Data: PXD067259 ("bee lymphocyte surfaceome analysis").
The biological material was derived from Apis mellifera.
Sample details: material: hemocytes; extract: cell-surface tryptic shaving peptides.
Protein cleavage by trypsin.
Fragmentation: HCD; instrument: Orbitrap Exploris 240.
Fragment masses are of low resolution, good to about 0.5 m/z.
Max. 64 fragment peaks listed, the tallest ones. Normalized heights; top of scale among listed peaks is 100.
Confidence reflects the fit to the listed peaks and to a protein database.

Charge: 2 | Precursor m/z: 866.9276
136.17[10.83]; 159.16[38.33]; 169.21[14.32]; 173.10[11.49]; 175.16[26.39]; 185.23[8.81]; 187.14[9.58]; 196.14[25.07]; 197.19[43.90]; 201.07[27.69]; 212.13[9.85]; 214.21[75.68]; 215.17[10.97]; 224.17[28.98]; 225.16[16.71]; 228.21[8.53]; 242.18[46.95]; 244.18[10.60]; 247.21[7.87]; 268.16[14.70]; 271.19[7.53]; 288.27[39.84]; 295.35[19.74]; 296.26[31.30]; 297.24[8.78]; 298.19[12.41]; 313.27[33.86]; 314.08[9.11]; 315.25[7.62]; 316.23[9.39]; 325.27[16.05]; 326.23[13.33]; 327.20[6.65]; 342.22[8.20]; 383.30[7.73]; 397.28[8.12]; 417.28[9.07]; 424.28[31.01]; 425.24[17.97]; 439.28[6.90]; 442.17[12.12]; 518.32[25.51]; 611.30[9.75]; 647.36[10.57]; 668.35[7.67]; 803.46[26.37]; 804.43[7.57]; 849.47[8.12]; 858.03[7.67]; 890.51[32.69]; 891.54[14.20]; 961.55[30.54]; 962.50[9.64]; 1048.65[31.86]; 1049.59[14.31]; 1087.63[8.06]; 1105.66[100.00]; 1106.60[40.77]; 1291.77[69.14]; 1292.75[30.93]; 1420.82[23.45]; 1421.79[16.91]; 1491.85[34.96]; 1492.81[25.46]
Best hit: QLAEWGSASGVETELR
Est. probability: 99%
PTMs: none
Formula: C74H117N21O27
Monoisotopic mass: 1731.8428 Da
From protein: Spondin-1 (410824, A0A7M7GX52)
Residues: 238-253
Neutral mass: 1731.841 Da
Ion assignments: 1105.66 -> y11, 214.21 -> a2, 1291.77 -> y12, 242.18 -> b2, 1106.60 -> y11 isotope, 288.27 -> y2, 159.16 -> imm(W), 1491.85 -> y14, 313.27 -> b3, 890.51 -> y8, 1048.65 -> y10, 296.26 -> b3-NH3, 424.28 -> b4-H2O, 1292.75 -> y12 isotope, 961.55 -> y9, 224.17 -> b2-H2O, 175.16 -> y1, 803.46 -> y7, 518.32 -> y4, 1492.81 -> y14 isotope, 1420.82 -> y13, 295.35 -> b3-H2O, 1421.79 -> y13 isotope, 1049.59 -> y10 isotope, 891.54 -> y8 isotope, 442.17 -> b4, 647.36 -> y5, 611.30 -> b5-NH3, 962.50 -> y9 isotope, 417.28 -> y3, 1087.63 -> y11-H2O, 668.35 -> b6-NH3, 858.03 -> precursor-H2O++, 804.43 -> y7 isotope, 271.19 -> y2-NH3